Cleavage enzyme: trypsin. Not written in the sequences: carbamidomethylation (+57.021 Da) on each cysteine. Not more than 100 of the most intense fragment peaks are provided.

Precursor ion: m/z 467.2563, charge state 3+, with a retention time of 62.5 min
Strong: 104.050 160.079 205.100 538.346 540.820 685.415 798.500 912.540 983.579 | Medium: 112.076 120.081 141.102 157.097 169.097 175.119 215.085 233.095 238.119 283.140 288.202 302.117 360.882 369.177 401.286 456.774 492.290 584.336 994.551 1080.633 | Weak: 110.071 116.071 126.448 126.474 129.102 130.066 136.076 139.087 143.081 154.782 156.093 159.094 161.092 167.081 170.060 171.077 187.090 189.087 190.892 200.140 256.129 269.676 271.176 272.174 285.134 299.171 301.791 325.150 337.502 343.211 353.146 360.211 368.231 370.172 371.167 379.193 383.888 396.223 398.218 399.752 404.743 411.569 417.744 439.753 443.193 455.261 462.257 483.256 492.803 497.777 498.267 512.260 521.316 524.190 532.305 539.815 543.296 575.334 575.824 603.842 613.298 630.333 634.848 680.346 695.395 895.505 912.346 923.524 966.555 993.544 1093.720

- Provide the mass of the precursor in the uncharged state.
  First m/z − 1.00728, then × 3: 1398.747 Da.

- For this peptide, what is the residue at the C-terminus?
  R = arginine.

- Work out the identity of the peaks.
  y1+ = 175.119, y2+ = 288.202, y3+ = 401.286, y4+ = 538.346, y4++ = 269.676, y5+ = 685.415, y5++ = 343.211, y6+ = 798.500, y6++ = 399.752, y7+ = 912.540, y7++ = 456.774, y8+ = 983.579, y8++ = 492.290, y9+ = 1080.633, y9++ = 540.820, y9+++ = 360.882, y10++ = 584.336, b2+ = 233.095, y2-NH3+ = 271.176, y4-NH3+ = 521.316, y8-NH3+ = 966.555, y9-NH3++ = 532.305, y10-H2O++ = 575.334, y10-NH3++ = 575.824, b2-H2O+ = 215.085, b3-H2O+ = 302.117, a2+ = 205.100, int. PA-CO = 141.102, int. TS-CO = 161.092, int. PA = 169.097, int. TS-H2O = 171.077, int. TS = 189.087, int. SPA-H2O = 238.119, int. SPA = 256.129, int. PAN = 283.140, int. FH = 285.134, int. ANL = 299.171, int. SPAN = 370.172, int. PANL = 396.223, int. LFH = 398.218, int. NLFH = 512.260, int. PANLF = 543.296, immonium H = 110.071, immonium F = 120.081

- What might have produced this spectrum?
  MTSPANLFHILR (confidence 99%)